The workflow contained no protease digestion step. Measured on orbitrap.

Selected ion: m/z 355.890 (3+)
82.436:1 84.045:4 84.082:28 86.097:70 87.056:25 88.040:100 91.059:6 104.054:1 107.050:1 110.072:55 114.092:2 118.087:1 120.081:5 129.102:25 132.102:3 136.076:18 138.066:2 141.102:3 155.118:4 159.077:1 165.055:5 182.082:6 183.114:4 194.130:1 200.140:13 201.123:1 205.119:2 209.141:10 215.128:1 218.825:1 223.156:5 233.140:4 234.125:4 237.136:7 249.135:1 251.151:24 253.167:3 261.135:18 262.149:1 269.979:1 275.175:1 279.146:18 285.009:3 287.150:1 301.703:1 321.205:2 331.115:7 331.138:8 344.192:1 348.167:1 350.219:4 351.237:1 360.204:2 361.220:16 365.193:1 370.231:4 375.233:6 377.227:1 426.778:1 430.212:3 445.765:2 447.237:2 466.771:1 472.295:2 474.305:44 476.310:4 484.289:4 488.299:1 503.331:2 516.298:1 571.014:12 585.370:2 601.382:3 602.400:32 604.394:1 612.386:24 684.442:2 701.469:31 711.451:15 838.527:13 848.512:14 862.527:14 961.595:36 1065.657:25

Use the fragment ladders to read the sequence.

The precursor at m/z 355.890 with charge 3+ has a neutral mass of 1064.648 Da.

y-ion ladder, read starting at the C-terminus, from H2O plus a proton (19.018):
y1 118.087: +99.069 = V
y2 205.119: +87.032 = S
y3 361.220: +156.101 = R
y4 474.305: +113.085 = L/I
y5 602.400: +128.095 = K
y6 701.469: +99.069 = V
y7 838.527: +137.058 = H
From the last y ion to the whole peptide (MH+): 227.13 = tentatively A + R, or L/I + N, or Q + V, order unknown

Combined: [gap 227.13]HVKLRSV. These steps give only the mass of each gap. I and L are not distinguished.

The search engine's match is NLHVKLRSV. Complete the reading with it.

227.13 = NL (calculated 227.127)
The peptide's calculated mass is 1064.645 Da.

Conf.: confident, 99%
Peak assignments:
imm(K-NH3) 84.082
imm(L/I) 86.097
a1+ 87.056
imm(H) 110.072
y1+ 118.087
a2+ 200.140
y2+ 205.119
y5++ 301.703
y3-NH3+ 344.192
b3-NH3+ 348.167
int LHV 350.219
y6++ 351.237
y3+ 361.220
b3+ 365.193
b4-NH3+ 447.237
y4+ 474.305
y8++ 476.310
y5-NH3+ 585.370
y5+ 602.400
y6-NH3+ 684.442
y6+ 701.469
y7+ 838.527
precursor+ 1065.657